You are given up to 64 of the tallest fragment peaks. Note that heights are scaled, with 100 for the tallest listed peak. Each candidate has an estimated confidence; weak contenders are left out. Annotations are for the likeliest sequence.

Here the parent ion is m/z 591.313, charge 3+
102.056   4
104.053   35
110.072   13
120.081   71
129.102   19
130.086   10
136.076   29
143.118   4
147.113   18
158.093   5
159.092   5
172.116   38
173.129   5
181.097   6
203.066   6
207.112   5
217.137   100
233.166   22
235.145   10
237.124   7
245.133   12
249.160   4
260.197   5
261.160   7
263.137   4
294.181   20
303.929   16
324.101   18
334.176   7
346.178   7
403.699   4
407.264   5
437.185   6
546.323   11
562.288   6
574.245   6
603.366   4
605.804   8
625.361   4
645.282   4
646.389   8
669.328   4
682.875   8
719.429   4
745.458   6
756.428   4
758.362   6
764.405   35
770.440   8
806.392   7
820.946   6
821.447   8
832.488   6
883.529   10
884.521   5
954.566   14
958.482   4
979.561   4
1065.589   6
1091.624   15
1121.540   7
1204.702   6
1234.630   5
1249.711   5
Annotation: 147.113 -> y1+ +K, 294.181 -> y2+ +F, 407.264 -> y3+ +L, 770.440 -> y6+ +SLY, 883.529 -> y7+ +L, 954.566 -> y8+ +A, 1091.624 -> y9+ +H, 546.323 -> y9++, 1204.702 -> y10+ +I, 682.875 -> y11++ +C[Carbamidomethyl], 764.405 -> y12++ +Y, 820.946 -> y13++ +I, 245.133 -> b2+ +MI, 129.102 -> y1-H2O+, 130.086 -> y1-NH3+, 217.137 -> a2+, 233.166 -> internal LF-CO, 261.160 -> internal LF, 324.101 -> internal YC[Carbamidomethyl], 437.185 -> internal IYC[Carbamidomethyl], 574.245 -> internal YC[Carbamidomethyl]IH, 104.053 -> imm(M), 110.072 -> imm(H), 120.081 -> imm(F), 136.076 -> imm(Y), 821.447 -> y13++ isotope
Proposed peptides:
- MIYC[Carbamidomethyl]IHALSLYLFK	0.99
Mods: carbamidomethylation on C4 | Molecular formula: C85H130N18O19S2 | Calculated mass: 1770.9201 Da | Explained intensity: 67% | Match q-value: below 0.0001 | Protein: Ras GTPase-activating-like protein IQGAP2 (Iqgap2, Q3UQ44) | Order not shown by the fragments: S9-Y11

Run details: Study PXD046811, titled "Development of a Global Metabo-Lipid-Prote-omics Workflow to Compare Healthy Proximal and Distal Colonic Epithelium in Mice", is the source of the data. Material from Mus musculus was analysed. Experimental condition: genotype: wild type; health: healthy. The digest was prepared with trypsin. Run on Q Exactive HF-X, fragmented with HCD.